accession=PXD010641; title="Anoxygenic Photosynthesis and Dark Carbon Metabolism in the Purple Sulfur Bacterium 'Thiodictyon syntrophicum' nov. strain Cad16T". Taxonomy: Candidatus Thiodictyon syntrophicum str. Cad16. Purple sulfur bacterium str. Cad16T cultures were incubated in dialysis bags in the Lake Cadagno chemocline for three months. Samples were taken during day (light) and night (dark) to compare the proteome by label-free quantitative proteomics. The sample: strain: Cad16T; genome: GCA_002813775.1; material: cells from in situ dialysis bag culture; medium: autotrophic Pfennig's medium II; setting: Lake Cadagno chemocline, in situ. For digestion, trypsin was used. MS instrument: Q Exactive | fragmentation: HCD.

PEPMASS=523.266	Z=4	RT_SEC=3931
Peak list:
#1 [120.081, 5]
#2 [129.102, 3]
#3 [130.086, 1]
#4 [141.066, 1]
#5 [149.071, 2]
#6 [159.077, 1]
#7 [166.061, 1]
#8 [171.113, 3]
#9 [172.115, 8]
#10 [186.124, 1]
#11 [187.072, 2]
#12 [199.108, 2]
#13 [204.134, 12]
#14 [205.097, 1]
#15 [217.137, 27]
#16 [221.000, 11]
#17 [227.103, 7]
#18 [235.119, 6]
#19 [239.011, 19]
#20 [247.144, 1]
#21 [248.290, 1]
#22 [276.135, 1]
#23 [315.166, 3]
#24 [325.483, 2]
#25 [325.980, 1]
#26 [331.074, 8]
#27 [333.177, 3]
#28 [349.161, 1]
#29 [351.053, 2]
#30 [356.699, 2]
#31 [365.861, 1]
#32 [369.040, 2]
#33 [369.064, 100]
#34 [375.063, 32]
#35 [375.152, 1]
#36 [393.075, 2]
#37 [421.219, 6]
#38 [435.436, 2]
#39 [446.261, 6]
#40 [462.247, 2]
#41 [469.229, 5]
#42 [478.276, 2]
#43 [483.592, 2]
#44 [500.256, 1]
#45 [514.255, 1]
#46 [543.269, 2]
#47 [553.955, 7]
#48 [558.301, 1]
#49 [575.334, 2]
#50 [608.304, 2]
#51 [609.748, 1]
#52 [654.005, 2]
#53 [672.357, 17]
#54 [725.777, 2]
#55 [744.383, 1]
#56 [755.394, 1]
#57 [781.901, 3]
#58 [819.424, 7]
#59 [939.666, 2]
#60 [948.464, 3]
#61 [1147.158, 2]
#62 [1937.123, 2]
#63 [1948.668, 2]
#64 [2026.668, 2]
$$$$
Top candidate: MLGEPHNLLHEFPELEGK - 0.99
Bonds covered: 9 of 17; From protein: GTP-binding protein (THSYN_25450, A0A2K8UEL8); Protein positions: 1-18; Species: Candidatus Thiodictyon; Precursor neutral mass: 2089.035 Da; Order taken from the database: M1-E4, H6-L9, P13-E14, G17-K18
Peak labels:
204.134,y2
333.177,y3
446.261,y4
672.357,y6
819.424,y7
948.464,y8
543.269,y9^2
781.901,y13^2
553.955,y14^3
129.102,y1-18
130.086,y1-17
186.124,y2-18
315.166,y3-18
217.137,a2
349.161,internal PHN
462.247,internal PHNL
469.229,internal PELE
478.276,internal HNLL
575.334,internal PHNLL
120.081,immonium F